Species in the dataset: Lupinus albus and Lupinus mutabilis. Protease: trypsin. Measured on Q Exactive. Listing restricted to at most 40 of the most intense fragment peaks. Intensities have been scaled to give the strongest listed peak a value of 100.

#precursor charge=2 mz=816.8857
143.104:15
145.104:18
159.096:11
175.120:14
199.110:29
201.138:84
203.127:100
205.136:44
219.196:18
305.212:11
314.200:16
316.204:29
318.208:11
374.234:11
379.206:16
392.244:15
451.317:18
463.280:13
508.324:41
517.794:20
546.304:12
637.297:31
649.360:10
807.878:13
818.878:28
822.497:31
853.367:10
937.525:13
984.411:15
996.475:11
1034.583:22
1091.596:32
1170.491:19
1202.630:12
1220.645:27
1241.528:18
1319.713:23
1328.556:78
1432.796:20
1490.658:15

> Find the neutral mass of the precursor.
The value is 1631.757 Da, the product of (m/z − 1.00728) and 2.

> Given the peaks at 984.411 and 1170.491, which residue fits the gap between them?
With a residue mass of 186.079, tryptophan (W) matches the gap of 186.080.

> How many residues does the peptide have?
Residue count: 11.

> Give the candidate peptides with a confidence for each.
[+304.2054]-SAWMTDEEFGR
Conf.: 99%
Alternative assignments: none close

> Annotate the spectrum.
y(1)+ +R at 175.12; y(3)+ +FG at 379.21; y(5)+ +EE at 637.30; y(7)+ +TD at 853.37; y(8)+ +M at 984.41; y(9)+ +W at 1170.49; y(10)+ +A at 1241.53; b(1)+ +[+304.2054]-S at 392.24; b(2)+ +A at 463.28; b(3)+ +W at 649.36; b(6)+ +MTD at 996.48; prec-H2O++ at 807.88; whole tag at 305.21

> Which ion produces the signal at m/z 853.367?
The annotation at m/z 853.367 is y(7)+, which stands for the last 7 residues (TDEEFGR), charge 1+.

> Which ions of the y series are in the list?
y1, y3, y5, y7, y8, y9 and y10.